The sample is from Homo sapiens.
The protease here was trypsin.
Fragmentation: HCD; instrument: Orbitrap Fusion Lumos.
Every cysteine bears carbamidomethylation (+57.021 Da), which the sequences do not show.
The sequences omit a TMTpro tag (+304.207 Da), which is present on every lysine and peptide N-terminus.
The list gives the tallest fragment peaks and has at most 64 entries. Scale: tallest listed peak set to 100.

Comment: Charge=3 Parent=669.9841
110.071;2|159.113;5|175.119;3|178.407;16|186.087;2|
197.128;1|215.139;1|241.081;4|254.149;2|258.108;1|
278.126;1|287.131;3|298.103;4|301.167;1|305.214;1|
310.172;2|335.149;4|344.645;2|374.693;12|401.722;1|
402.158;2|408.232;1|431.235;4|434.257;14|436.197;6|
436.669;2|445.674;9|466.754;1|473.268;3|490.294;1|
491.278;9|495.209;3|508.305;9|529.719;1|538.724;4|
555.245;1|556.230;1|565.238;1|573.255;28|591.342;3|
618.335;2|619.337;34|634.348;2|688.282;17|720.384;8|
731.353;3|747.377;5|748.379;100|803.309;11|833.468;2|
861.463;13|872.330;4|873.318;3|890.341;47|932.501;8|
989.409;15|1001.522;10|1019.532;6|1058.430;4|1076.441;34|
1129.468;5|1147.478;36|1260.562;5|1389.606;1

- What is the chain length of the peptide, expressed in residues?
  Its length is 15 residues.

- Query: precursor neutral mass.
  M = (m/z − 1.00728) × 3 = 2006.930 Da.

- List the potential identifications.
  EGQEIASVSDDHTCR, 99%

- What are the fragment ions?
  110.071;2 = immonium H|159.113;5 = unassigned|175.119;3 = y1+|178.407;16 = unassigned|186.087;2 = internal GQ|
197.128;1 = unassigned|215.139;1 = unassigned|241.081;4 = unassigned|254.149;2 = unassigned|258.108;1 = internal QE|
278.126;1 = y4-H2O++|287.131;3 = y4++|298.103;4 = unassigned|301.167;1 = unassigned|305.214;1 = cleaved tag|
310.172;2 = unassigned|335.149;4 = y2+|344.645;2 = y5++|374.693;12 = unassigned|401.722;1 = unassigned|
402.158;2 = y6++|408.232;1 = unassigned|431.235;4 = unassigned|434.257;14 = b1+|436.197;6 = y3+|
436.669;2 = y7-H2O++|445.674;9 = y7++|466.754;1 = unassigned|473.268;3 = b2-H2O+|490.294;1 = unassigned|
491.278;9 = b2+|495.209;3 = y8++|508.305;9 = unassigned|529.719;1 = y9-H2O++|538.724;4 = y9++|
555.245;1 = y4-H2O+|556.230;1 = y4-NH3+|565.238;1 = y10-H2O++|573.255;28 = y4+|591.342;3 = a3+|
618.335;2 = unassigned|619.337;34 = b3+|634.348;2 = unassigned|688.282;17 = y5+|720.384;8 = a4+|
731.353;3 = b4-NH3+|747.377;5 = unassigned|748.379;100 = b4+|803.309;11 = y6+|833.468;2 = a5+|
861.463;13 = b5+|872.330;4 = y7-H2O+|873.318;3 = y7-NH3+|890.341;47 = y7+|932.501;8 = b6+|
989.409;15 = y8+|1001.522;10 = b7-H2O+|1019.532;6 = b7+|1058.430;4 = y9-H2O+|1076.441;34 = y9+|
1129.468;5 = y10-H2O+|1147.478;36 = y10+|1260.562;5 = y11+|1389.606;1 = y12+

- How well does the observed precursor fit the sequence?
  The m/z calculates to 669.9836, so the error is +0.8 ppm.

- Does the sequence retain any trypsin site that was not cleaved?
  No.

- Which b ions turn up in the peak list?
  b1, b2, b3, b4, b5, b6 and b7.